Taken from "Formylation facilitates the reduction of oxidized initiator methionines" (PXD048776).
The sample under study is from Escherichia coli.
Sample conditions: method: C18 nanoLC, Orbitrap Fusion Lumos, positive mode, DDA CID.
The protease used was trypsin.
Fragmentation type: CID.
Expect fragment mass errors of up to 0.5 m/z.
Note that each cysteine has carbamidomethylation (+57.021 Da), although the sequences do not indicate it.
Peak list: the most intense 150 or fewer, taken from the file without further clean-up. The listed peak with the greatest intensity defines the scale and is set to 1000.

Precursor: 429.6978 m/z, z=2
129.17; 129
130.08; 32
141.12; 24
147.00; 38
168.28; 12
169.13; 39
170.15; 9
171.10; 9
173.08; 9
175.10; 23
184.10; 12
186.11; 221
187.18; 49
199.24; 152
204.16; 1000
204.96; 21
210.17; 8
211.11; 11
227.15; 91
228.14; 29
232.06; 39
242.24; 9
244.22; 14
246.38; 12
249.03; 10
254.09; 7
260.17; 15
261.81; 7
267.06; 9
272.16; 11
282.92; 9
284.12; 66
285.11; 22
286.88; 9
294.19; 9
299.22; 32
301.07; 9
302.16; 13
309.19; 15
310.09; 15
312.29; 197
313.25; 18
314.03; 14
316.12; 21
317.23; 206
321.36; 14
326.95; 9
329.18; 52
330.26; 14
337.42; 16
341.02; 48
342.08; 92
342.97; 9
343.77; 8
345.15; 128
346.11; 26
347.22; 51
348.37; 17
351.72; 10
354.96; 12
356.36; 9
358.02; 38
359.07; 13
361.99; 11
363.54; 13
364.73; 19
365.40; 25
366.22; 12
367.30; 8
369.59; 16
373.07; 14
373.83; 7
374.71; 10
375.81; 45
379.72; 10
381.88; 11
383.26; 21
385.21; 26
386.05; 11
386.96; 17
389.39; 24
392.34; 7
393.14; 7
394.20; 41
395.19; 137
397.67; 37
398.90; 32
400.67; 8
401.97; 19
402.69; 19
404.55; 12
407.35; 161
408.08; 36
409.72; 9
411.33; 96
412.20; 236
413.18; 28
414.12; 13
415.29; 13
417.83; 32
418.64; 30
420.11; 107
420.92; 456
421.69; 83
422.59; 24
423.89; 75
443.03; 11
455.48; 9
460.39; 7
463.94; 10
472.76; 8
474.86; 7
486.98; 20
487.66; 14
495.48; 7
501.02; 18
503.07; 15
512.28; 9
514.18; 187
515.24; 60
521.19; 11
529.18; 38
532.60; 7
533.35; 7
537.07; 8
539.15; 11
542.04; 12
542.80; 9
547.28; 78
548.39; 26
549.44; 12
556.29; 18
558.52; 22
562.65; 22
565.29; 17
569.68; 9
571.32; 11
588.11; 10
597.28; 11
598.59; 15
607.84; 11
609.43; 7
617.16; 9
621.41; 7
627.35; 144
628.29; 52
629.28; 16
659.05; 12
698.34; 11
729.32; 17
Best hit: CAISDHR
P(correct): 0.85
PTMs: only the fixed ones
Error: -0.4 ppm
Matched intensity: 42%
Source protein: Isoaspartyl dipeptidase (iadA, P39377)
Protein's organism: Escherichia coli
Observed mass: 857.381 Da
Order not fixed by the main ion series: C1-A2, S4-D5
Peak annotations: y(1) (175.10), a(2) (204.16), b(2) (232.06), y(2) (312.29), a(3) (317.23), b(3) (345.15), p-H2O^2 (420.92), y(4) (514.18), y(4) 13C (515.24), b(5)-H2O (529.18), b(5) (547.28), b(5) 13C (548.39), y(5) (627.35), y(5) 13C (628.29)